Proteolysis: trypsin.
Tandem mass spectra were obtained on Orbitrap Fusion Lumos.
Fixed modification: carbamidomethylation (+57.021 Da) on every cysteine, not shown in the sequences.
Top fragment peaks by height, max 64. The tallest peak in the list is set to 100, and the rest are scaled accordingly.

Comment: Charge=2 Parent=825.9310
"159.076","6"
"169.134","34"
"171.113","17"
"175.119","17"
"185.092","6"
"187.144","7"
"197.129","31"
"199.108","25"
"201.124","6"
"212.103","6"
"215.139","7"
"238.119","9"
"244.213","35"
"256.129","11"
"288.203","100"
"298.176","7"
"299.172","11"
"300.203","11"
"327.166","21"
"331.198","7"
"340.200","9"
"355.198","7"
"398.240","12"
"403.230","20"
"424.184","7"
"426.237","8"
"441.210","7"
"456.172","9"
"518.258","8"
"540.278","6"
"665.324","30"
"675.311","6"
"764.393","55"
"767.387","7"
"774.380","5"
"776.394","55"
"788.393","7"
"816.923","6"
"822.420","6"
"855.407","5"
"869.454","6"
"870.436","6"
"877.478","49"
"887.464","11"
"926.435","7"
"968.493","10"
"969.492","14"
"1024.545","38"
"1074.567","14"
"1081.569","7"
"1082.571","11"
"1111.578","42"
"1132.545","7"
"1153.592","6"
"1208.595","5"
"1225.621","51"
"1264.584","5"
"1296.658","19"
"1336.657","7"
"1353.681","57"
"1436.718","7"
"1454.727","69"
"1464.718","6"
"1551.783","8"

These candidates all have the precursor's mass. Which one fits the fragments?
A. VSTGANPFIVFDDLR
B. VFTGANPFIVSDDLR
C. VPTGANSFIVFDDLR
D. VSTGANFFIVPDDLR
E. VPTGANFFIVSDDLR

Selected: C, VPTGANSFIVFDDLR. Matched b and y fragment ions: 12 for A, 6 for B, 22 for C, 6 for D and 16 for E.

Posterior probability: 99%
Interpreted peaks:
175.119	y1+
288.203	y2+
403.230	y3+
518.258	y4+
665.324	y5+
764.393	y6+
877.478	y7+
1024.545	y8+
1111.578	y9+
1225.621	y10+
1296.658	y11+
1353.681	y12+
1454.727	y13+
1551.783	y14+
776.394	y14++
197.129	b2+
298.176	b3+
355.198	b4+
426.237	b5+
540.278	b6+
774.380	b8+
887.464	b9+
1208.595	y10-NH3+
1336.657	y12-NH3+
1436.718	y13-H2O+
767.387	y14-H2O++
869.454	b9-H2O+
870.436	b9-NH3+
169.134	a2+
398.240	a5+
816.923	precursor-H2O++
159.076	internal TG
171.113	internal PT-CO
199.108	internal PT
238.119	internal PTG-H2O
256.129	internal PTG
327.166	internal PTGA
441.210	internal PTGAN